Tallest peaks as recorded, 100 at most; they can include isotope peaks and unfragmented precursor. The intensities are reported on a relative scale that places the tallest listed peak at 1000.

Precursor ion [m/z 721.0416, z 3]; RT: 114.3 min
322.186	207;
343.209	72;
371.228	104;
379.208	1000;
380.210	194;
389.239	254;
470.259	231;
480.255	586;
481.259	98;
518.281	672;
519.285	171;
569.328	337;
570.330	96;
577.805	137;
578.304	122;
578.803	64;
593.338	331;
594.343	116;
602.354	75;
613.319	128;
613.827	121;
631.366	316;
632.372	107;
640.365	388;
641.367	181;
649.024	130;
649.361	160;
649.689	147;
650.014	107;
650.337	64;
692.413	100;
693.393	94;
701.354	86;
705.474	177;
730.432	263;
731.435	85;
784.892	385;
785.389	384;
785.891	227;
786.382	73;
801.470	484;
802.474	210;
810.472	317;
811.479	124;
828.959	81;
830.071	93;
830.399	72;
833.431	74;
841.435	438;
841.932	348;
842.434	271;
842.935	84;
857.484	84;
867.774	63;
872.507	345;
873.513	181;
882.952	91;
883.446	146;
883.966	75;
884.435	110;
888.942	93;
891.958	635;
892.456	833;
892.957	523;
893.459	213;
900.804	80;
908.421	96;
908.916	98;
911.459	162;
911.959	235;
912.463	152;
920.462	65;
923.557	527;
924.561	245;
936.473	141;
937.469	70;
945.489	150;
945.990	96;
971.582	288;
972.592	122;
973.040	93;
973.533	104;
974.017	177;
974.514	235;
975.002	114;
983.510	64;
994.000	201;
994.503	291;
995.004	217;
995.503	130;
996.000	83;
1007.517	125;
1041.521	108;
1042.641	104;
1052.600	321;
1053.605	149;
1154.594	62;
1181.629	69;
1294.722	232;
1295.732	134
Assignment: DVTQENGALLIADEVITGFR (prob. 0.99)
Elemental formula: C94H153N25O33
Monoisotopic mass: 2160.1063 Da
Bond coverage: 9 of 19
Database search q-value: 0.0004
Annotated peaks: 322.186: y2 | 379.208: y3 | 480.255: y4 | 593.338: y5 | 692.413: y6 | 936.473: y8 | 1007.517: y9 | 974.017: y18²⁺ | 1041.521: b10 | 1154.594: b11 | 380.210: y3+i | 481.259: y4+i | 594.343: y5+i | 937.469: y8+i | 974.514: y18²⁺+i

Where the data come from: Cleavage enzyme: trypsin. Precursors were fragmented using CID; instrument: LTQ Orbitrap Velos.